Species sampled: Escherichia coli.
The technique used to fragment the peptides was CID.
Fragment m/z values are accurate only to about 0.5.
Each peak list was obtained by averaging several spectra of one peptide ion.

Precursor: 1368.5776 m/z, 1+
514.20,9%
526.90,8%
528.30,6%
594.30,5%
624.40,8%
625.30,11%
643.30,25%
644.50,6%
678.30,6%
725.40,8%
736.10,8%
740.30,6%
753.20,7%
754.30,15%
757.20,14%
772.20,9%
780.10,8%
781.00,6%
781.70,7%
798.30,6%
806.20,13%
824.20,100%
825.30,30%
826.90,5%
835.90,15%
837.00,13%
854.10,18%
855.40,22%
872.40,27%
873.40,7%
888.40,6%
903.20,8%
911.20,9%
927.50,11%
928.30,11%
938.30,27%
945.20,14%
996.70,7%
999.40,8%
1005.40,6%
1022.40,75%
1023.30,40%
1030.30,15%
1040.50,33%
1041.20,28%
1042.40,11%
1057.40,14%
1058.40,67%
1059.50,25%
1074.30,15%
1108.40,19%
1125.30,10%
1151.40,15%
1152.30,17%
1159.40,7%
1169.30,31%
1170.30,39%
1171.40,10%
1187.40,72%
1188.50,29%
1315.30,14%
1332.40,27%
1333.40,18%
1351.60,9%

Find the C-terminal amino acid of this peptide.
Tyrosine, symbol Y.

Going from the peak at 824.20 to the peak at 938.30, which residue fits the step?
Subtraction gives 114.10, which matches the residue mass of asparagine (N) (114.04).

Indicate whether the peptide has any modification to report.
No reportable modification.

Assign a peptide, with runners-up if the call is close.
1. EMGINPETWEY: almost certain

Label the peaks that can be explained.
b7-H2O 753.20
y6-H2O 806.20
y6 824.20
y6 isotope 825.30
b8 872.40
b8 isotope 873.40
y7 938.30
a9 1030.30
b9-H2O 1040.50
b9 1058.40
b9 isotope 1059.50
y9 1108.40
b10-H2O 1169.30
b10 1187.40
b10 isotope 1188.50

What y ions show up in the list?
y6, y7 and y9.

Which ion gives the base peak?
The peak at m/z 824.20 belongs to y6, i.e. the last 6 residues (PETWEY), charge 1+.